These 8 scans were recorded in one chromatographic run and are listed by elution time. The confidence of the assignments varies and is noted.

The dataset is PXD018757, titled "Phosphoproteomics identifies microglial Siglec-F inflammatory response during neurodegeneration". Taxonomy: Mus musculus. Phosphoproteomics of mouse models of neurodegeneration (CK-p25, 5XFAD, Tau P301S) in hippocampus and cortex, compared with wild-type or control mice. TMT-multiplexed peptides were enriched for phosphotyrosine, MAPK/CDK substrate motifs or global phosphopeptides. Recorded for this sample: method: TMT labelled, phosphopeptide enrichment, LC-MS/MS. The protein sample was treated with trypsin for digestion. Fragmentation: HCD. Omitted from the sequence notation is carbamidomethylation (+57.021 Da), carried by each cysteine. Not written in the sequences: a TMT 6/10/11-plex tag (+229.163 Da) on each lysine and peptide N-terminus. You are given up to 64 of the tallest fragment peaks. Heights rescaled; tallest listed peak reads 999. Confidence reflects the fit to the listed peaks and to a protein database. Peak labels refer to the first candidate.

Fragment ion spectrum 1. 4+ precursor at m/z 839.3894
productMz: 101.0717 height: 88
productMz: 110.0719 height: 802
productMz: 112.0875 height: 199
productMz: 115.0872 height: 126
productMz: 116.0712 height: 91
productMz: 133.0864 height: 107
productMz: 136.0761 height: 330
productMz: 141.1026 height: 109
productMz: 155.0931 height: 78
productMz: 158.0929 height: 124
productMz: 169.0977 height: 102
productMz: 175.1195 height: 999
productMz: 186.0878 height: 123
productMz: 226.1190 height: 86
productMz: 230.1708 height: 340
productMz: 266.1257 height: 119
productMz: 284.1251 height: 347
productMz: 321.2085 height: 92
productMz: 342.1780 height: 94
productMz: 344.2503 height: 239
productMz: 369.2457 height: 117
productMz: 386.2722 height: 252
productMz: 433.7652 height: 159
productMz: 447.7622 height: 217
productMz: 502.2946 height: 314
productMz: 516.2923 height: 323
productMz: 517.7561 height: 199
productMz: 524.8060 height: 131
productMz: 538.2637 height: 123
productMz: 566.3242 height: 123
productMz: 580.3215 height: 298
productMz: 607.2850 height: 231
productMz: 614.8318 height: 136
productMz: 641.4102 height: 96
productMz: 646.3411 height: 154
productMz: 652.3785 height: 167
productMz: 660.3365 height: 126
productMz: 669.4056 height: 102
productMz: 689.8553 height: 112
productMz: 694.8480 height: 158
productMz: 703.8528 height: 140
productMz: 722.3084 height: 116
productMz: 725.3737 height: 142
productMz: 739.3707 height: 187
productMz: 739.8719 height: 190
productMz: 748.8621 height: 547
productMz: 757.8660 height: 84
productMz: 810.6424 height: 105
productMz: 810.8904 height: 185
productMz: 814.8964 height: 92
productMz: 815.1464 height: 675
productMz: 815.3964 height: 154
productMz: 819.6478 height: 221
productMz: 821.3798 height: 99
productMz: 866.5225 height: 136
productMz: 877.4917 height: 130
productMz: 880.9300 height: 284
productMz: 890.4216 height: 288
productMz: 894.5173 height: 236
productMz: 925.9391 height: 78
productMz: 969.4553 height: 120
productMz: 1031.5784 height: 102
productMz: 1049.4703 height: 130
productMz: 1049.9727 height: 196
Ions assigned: y1 +R at 175.1195, y4 +FTD at 538.2637, b1 +R at 386.2722, b3 +PW at 669.4056, b5 +PQ at 894.5173, b5^2+ at 447.7622, b6 +H at 1031.5784, b6^2+ at 516.2923, b7^2+ +Q at 580.3215, b8^2+ +C at 660.3365, b9^2+ +S at 703.8528, b10^2+ +A at 739.3707, b13^2+ +PAD at 880.9300, y1-NH3 at 158.0929, y5-H3PO4 at 607.2850, y6-H3PO4 at 722.3084, y7-H3PO4 at 821.3798, y9-H3PO4^2+ at 517.7561, y13-H3PO4^2+ at 748.8621, y16-H3PO4^2+ at 890.4216, y17-H3PO4^2+ at 925.9391, y18-H3PO4^2+ at 969.4553, y19-H3PO4^2+ at 1049.4703, b3-NH3 at 652.3785, b5-NH3 at 877.4917, b9-H2O^2+ at 694.8480, a3 at 641.4102, a5 at 866.5225, precursor-H3PO4^4+ at 814.8964, int. AP-CO at 141.1026, int. AP at 169.0977, int. PQ at 226.1190, int. QH at 266.1257, int. PAD at 284.1251, imm(Q) at 101.0717, imm(H) at 110.0719, imm(R-NH3) at 112.0875, imm(Y) at 136.0761, intact tag at 230.1708, b10^2+ iso1 at 739.8719, y19-H3PO4^2+ iso1 at 1049.9727
Candidate: RPWPQHQCSAPADLGYEGRVDS(ph)FTDR
ID confidence: 95%
Source protein: Protein phosphatase 1E (Ppm1e, Q80TL0)
Species: Mus musculus

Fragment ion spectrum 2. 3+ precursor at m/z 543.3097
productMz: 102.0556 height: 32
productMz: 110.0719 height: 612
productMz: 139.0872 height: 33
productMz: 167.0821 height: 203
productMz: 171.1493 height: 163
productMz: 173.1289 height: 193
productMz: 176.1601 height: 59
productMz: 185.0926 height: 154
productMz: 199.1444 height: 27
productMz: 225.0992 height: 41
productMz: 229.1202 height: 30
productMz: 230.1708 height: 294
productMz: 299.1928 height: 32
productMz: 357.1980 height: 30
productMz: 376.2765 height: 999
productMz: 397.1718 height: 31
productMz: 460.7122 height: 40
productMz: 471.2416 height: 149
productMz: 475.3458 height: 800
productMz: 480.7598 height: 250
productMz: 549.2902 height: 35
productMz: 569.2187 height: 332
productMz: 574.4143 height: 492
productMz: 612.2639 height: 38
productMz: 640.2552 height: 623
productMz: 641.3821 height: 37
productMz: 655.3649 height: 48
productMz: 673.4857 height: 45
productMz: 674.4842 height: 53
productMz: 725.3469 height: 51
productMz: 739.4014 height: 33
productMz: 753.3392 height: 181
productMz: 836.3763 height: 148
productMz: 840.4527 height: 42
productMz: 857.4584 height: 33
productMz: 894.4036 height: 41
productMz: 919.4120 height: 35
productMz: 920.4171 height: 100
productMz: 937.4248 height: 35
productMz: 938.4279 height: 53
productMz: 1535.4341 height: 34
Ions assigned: y1 +K at 376.2765, y2 +V at 475.3458, y3 +V at 574.4143, y4 +V at 673.4857, b1 +S(ph) at 397.1718, b3 +GD at 569.2187, b4 +A at 640.2552, b5 +L at 753.3392, b3-H3PO4 at 471.2416, b5-H3PO4 at 655.3649, b6-H2O at 836.3763, b7-H3PO4 at 857.4584, b7-H2O at 937.4248, a4 at 612.2639, a5 at 725.3469, int. VV-CO at 171.1493, int. VV at 199.1444, intact tag at 230.1708
Candidate: S(ph)GDALTTVVVK
ID confidence: 99%
Source protein: Smad nuclear-interacting protein 1 (Snip1, Q8BIZ6)
Species: Mus musculus

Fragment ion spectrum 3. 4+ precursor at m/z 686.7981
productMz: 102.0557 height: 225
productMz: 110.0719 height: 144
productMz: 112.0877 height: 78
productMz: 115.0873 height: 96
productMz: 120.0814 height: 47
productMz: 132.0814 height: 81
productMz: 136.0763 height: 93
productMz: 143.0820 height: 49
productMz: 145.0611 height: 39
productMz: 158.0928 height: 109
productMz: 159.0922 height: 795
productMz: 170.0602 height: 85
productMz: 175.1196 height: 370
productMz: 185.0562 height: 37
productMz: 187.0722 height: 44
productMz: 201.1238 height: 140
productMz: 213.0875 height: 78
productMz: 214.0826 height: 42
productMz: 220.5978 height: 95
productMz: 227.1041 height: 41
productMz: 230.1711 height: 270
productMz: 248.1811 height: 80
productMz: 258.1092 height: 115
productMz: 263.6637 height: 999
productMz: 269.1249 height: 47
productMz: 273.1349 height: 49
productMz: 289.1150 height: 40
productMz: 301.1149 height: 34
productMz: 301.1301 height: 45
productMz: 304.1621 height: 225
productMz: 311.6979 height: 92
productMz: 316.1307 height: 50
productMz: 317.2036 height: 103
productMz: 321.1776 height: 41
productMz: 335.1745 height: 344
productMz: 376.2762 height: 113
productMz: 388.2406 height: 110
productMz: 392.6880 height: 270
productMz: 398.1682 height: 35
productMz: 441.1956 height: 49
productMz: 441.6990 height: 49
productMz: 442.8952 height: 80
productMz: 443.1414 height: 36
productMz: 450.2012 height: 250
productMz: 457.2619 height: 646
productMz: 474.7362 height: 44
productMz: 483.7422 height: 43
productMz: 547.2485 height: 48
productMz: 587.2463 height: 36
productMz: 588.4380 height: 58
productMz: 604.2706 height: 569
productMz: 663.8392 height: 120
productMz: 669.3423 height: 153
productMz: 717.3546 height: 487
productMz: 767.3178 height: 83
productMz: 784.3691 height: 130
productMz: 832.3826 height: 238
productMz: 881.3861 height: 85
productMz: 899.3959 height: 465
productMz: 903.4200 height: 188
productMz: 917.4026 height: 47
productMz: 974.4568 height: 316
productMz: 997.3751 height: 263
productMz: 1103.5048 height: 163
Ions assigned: y1 +R at 175.1196, y2 +E at 304.1621, y4 +NE at 547.2485, y5 +G at 604.2706, y6 +L at 717.3546, y7 +D at 832.3826, y8 +A at 903.4200, y9 +A at 974.4568, y10 +E at 1103.5048, b1 +S at 317.2036, b2 +A at 388.2406, b5 +S(ph)PD at 767.3178, b7 +DD at 997.3751, y1-NH3 at 158.0928, y5-NH3 at 587.2463, b3-H3PO4 at 457.2619, b5-H3PO4 at 669.3423, b6-H3PO4 at 784.3691, b7-H3PO4 at 899.3959, int. AA-CO at 115.0873, int. AA at 143.0820, int. GS at 145.0611, int. AD at 187.0722, int. PD at 213.0875, int. AAD at 258.1092, int. NW-CO at 273.1349, int. SSN at 289.1150, int. GNE at 301.1149, int. NW at 301.1301, int. WE at 316.1307, int. PDDD at 443.1414, imm(E) at 102.0557, imm(R-NH3) at 112.0877, imm(W) at 159.0922, intact tag at 230.1711
Candidate: SAS(ph)PDDDLGSSNWEAADLGNEER
ID confidence: 99%
Source protein: Small acidic protein (Smap, Q9R0P4)
Species: Mus musculus

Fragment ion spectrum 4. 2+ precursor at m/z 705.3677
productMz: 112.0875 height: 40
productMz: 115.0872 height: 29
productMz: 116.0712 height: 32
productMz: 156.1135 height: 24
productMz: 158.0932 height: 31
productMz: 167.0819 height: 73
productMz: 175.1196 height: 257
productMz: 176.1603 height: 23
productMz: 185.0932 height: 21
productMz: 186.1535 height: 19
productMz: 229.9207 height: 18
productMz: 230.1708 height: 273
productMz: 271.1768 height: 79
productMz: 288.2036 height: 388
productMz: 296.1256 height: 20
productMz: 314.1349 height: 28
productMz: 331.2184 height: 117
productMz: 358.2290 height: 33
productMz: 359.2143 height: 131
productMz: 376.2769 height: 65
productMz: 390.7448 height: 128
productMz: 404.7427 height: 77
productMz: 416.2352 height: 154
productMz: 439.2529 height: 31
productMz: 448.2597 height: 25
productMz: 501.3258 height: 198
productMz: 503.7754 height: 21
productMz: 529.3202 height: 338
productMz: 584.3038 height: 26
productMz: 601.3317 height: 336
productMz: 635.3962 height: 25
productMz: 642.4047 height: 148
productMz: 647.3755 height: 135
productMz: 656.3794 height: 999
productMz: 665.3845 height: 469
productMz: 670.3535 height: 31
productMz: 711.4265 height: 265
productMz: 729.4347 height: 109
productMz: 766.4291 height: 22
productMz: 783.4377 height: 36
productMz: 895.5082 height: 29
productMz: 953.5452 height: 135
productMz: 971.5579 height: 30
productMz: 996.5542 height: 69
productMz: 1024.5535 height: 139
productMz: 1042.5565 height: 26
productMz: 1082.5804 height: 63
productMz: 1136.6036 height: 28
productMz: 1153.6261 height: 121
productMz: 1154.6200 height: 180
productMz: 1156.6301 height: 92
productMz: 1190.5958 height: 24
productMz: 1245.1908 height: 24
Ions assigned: y1 +R at 175.1196, y2 +L at 288.2036, y5 +PSE at 601.3317, b1 +E at 359.2143, b2 +G at 416.2352, b3 +I at 529.3202, b4 +L at 642.4047, y1-NH3 at 158.0932, y2-NH3 at 271.1768, y5-NH3 at 584.3038, y6-H3PO4 at 670.3535, y7-H3PO4 at 783.4377, y9-H3PO4 at 953.5452, b5-H3PO4 at 711.4265, b7-H3PO4 at 895.5082, b8-H3PO4 at 1024.5535, a1 at 331.2184, a3 at 501.3258, precursor-H3PO4^2+ at 656.3794, int. PS-H2O at 167.0819, int. PS at 185.0932, int. PSE-H2O at 296.1256, int. PSE at 314.1349, imm(R-NH3) at 112.0875, intact tag at 230.1708
Candidate: EGILS(ph)PSELR
ID confidence: 99%
Source protein: Rho guanine nucleotide exchange factor 12 (Arhgef12, Q8R4H2)
Species: Mus musculus

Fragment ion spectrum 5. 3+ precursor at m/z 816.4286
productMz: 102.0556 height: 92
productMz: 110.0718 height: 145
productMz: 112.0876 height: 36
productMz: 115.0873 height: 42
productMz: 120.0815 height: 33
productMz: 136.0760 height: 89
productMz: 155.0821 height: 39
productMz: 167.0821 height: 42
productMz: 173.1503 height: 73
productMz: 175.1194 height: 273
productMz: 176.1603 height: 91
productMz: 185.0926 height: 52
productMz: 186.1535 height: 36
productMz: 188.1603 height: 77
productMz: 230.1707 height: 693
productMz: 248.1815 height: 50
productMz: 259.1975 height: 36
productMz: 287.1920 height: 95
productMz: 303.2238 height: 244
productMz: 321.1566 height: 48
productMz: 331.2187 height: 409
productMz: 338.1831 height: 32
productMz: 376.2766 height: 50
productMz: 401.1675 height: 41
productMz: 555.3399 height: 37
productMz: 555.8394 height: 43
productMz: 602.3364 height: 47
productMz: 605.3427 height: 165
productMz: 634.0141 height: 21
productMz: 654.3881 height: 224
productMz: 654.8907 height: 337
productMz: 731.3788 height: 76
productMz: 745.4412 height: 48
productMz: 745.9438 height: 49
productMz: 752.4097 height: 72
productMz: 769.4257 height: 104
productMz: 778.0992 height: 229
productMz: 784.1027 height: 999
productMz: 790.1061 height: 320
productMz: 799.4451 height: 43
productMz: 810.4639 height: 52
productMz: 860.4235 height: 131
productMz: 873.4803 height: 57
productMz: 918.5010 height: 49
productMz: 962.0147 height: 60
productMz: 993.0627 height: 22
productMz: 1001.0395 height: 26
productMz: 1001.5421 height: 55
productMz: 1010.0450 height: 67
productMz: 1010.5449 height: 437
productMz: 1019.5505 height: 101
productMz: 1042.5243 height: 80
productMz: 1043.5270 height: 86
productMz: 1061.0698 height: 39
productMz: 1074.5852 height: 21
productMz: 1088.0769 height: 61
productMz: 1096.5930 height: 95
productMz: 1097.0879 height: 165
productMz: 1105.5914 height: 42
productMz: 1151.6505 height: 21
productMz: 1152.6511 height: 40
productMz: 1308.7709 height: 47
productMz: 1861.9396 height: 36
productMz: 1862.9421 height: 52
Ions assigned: y1 +R at 175.1194, y2 +Y at 338.1831, y5 +PGL at 605.3427, y6 +F at 752.4097, y7^2+ +K at 555.3399, y9^2+ +PT at 654.3881, b1 +T at 331.2187, b4 +PSS at 602.3364, b5 +E at 731.3788, b6 +E at 860.4235, y2-NH3 at 321.1566, y11-H3PO4^2+ at 745.4412, y16-H3PO4^2+ at 1010.0450, b8-H3PO4 at 1042.5243, b11-H3PO4^2+ at 799.4451, a1 at 303.2238, int. PSSE at 401.1675, imm(E) at 102.0556, imm(R-NH3) at 112.0876, imm(F) at 120.0815, imm(Y) at 136.0760, intact tag at 230.1707, y7^2+ iso1 at 555.8394, y9^2+ iso1 at 654.8907, y11-H3PO4^2+ iso1 at 745.9438, b8-H3PO4 iso1 at 1043.5270
Candidate: TPSSEEIS(ph)PTKFPGLYR
ID confidence: 99%
Source protein: RalA-binding protein 1 (Ralbp1, Q62172)
Species: Mus musculus

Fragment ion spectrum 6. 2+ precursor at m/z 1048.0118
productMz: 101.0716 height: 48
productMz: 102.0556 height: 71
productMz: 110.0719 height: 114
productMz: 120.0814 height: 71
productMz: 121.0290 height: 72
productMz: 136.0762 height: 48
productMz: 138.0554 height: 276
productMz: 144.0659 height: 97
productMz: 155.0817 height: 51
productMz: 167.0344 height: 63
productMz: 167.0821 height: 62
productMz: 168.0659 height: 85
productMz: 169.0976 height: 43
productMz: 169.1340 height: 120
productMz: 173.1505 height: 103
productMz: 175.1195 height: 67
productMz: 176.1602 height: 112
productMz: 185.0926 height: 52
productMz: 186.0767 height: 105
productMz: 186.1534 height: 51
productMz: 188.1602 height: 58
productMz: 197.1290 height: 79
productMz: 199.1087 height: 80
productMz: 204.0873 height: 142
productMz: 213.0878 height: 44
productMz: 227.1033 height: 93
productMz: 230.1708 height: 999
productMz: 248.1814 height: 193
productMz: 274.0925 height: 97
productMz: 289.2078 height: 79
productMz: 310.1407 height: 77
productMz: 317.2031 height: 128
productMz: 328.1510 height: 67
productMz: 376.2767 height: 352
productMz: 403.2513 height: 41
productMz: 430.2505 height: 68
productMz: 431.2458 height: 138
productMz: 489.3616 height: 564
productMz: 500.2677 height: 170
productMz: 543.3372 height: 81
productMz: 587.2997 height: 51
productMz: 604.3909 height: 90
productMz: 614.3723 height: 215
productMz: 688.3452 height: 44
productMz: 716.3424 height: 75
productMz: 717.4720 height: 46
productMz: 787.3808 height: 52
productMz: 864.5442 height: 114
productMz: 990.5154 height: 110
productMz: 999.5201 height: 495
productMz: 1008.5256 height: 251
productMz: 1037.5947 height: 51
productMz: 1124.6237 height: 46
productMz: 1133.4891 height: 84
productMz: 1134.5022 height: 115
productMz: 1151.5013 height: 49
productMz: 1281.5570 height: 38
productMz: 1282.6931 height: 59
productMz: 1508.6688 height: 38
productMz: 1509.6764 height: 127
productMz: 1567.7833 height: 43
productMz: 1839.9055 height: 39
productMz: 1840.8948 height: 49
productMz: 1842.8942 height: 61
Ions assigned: y1 +K at 376.2767, y2 +L at 489.3616, y3 +D at 604.3909, y4 +L at 717.4720, y5 +F at 864.5442, b1 +S at 317.2031, b2 +N at 431.2458, b3-H3PO4 at 500.2677, b4-H3PO4 at 587.2997, b5-H3PO4 at 716.3424, b6-H3PO4 at 787.3808, b10-H3PO4 at 1133.4891, b13-H3PO4 at 1508.6688, a1 at 289.2078, a2 at 403.2513, imm(E) at 102.0556, imm(F) at 120.0814, intact tag at 230.1708, b10-H3PO4 iso1 at 1134.5022
Candidate: SNS(ph)SEASSGDFLDLK
ID confidence: 75%
Not ruled out: SNSS(ph)EASSGDFLDLK (20%)
Localization is not certain.
Source protein: Jupiter microtubule associated homolog 1 (Jpt1, P97825)
Species: Mus musculus

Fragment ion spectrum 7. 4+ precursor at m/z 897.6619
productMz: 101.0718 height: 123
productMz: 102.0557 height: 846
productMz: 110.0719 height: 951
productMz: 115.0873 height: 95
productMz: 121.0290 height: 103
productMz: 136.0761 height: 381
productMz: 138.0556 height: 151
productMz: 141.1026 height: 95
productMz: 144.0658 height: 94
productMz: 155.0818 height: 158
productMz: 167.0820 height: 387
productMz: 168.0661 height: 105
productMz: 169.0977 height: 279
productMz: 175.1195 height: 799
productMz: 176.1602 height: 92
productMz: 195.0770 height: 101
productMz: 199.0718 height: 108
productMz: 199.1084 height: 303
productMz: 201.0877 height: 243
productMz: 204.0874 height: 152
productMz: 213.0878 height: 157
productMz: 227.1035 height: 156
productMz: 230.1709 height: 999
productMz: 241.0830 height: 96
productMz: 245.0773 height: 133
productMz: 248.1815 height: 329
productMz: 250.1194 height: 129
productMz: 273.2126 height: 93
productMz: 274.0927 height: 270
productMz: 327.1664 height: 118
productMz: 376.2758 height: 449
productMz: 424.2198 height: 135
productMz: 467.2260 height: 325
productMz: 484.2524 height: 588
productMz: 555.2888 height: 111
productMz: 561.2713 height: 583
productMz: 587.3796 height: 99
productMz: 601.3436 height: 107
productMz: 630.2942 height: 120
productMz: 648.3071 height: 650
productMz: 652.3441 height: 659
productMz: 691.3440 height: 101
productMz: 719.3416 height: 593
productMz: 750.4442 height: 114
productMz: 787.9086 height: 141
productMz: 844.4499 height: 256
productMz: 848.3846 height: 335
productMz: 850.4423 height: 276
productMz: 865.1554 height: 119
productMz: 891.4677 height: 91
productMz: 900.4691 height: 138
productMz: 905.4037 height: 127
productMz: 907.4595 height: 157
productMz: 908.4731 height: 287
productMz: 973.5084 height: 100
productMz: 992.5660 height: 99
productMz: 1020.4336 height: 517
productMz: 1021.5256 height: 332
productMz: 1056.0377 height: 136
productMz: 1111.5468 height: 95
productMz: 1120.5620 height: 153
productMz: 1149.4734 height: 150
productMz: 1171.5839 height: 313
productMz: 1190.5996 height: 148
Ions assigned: y1 +R at 175.1195, y4 +PPD at 484.2524, y5 +A at 555.2888, y6 +P at 652.3441, y8 +PT at 850.4423, y9 +G at 907.4595, y11 +PW at 1190.5996, y14^2+ +VRE at 787.9086, y15^2+ +L at 844.4499, y16^2+ +Q at 908.4731, y18^2+ +PE at 1021.5256, b3 +ESD at 561.2713, b4 +S at 648.3071, b5 +A at 719.3416, b6 +E at 848.3846, b7 +G at 905.4037, b8 +D at 1020.4336, b9 +E at 1149.4734, y4-NH3 at 467.2260, y19-H3PO4^2+ at 1056.0377, y20-H3PO4^2+ at 1120.5620, b4-H2O at 630.2942, a5 at 691.3440, int. PA-CO at 141.1026, int. GP at 155.0818, int. PA at 169.0977, int. PT at 199.1084, int. AE at 201.0877, int. PD at 213.0878, int. PE at 227.1035, int. DE at 245.0773, imm(Q) at 101.0718, imm(E) at 102.0557, intact tag at 230.1709
Candidate: ESDSAEGDETES(ph)PEQLVREPWGPTPAPPDR
ID confidence: 99%

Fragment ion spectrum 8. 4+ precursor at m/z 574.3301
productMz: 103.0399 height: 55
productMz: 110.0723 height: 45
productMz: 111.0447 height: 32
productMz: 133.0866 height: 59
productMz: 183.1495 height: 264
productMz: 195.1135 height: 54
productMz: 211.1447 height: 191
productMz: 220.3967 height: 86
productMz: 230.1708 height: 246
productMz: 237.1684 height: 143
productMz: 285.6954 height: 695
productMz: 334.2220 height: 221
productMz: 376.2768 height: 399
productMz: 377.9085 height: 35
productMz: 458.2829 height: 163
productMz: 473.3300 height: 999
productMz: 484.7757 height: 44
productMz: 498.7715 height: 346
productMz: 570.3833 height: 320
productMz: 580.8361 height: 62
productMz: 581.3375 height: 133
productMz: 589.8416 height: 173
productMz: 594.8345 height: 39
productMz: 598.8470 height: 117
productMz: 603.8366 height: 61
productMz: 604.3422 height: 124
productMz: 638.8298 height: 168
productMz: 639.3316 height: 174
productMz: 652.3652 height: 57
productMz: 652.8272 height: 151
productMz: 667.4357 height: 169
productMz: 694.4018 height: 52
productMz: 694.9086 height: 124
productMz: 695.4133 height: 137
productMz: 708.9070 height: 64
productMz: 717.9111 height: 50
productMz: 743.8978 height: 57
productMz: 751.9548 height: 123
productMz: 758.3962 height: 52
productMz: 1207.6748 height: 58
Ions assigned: y1 +K at 376.2768, y2 +P at 473.3300, y2^2+ at 237.1684, y3 +P at 570.3833, y3^2+ at 285.6954, y4 +P at 667.4357, y4^2+ at 334.2220, b2 +LD at 458.2829, b9^2+ at 652.8272, b7-H3PO4^2+ at 498.7715, b9-H3PO4^2+ at 603.8366, b10-H3PO4^2+ at 652.3652, b11-H3PO4^2+ at 708.9070, int. PI-CO at 183.1495, int. PP at 195.1135, int. PI at 211.1447, intact tag at 230.1708
Candidate: LDERPSS(ph)PIPLLPPPK
ID confidence: 80%
Not ruled out: LDERPS(ph)SPIPLLPPPK (15%)
Localization is not certain.